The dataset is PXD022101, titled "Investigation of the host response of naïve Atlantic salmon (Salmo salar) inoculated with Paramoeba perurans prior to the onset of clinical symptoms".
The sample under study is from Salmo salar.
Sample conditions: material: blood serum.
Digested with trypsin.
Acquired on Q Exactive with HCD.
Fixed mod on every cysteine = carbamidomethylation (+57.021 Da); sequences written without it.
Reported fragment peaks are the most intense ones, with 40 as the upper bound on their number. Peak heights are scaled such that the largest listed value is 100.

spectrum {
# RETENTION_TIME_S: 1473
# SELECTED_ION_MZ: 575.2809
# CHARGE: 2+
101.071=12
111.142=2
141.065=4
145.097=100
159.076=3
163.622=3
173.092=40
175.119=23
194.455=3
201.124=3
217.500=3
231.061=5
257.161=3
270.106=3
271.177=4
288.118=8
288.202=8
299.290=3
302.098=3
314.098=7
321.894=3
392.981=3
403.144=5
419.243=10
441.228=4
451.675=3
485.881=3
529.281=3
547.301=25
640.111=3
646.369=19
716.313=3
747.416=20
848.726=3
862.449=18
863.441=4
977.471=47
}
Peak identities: 175.12 [y(1) +R], 288.20 [y(2) +I], 419.24 [y(3) +M], 547.30 [y(4) +Q], 646.37 [y(5) +V], 747.42 [y(6) +T], 862.45 [y(7) +D], 977.47 [y(8) +D], 173.09 [b(2) +TA], 288.12 [b(3) +D], 403.14 [b(4) +D], 271.18 [y(2)-NH3], 270.11 [b(3)-H2O], 145.10 [a(2)], 201.12 [internal TV], 231.06 [internal DD], 302.10 [internal ADD], 101.07 [immonium Q]
Peptide call: TADDTVQMIR
Confidence: very high, 99%
Other possibilities: nothing close
Mods: none | Calculated mass: 1148.5496 Da | Explained intensity: 85% | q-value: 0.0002 | Precursor neutral mass: 1148.547 Da | Order not shown by the fragments: T1-A2